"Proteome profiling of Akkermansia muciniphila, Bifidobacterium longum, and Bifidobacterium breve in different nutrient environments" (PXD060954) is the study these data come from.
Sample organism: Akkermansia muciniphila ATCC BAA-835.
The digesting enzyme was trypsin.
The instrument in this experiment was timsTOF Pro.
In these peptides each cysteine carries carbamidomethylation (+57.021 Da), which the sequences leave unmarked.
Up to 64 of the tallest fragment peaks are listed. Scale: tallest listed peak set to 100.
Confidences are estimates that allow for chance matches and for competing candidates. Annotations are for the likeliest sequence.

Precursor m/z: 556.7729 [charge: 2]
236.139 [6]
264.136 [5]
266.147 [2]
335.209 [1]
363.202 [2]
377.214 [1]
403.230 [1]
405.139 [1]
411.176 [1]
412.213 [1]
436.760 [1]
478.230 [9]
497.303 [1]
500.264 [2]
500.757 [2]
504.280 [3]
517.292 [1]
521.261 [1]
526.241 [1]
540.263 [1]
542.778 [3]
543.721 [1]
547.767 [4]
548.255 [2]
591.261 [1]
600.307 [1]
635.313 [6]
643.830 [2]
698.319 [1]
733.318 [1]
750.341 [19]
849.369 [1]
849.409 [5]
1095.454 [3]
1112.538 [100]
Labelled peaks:
b3: 266.147
a4: 335.209
b4: 363.202
y3: 403.230
b5: 478.230
y9++: 521.261
precursor-H2O++: 547.767
precursor-NH3++: 548.255
y5: 635.313
y6-NH3: 733.318
y6: 750.341
precursor: 1112.538
Proposed peptides: {"APPPDTMEVR": "probable"}
Elemental formula: C47H77N13O16S
Bond coverage: 5 of 9
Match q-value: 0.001
Source protein: Cytochrome c domain-containing protein (Amuc_1876, B2UN79)
Protein positions: 437-446
Organism: Akkermansia muciniphila
Precursor neutral mass: 1111.531 Da
Peptide ends: one end was not made by the enzyme
Residues whose order the peaks leave open: T6-M7, E8-R10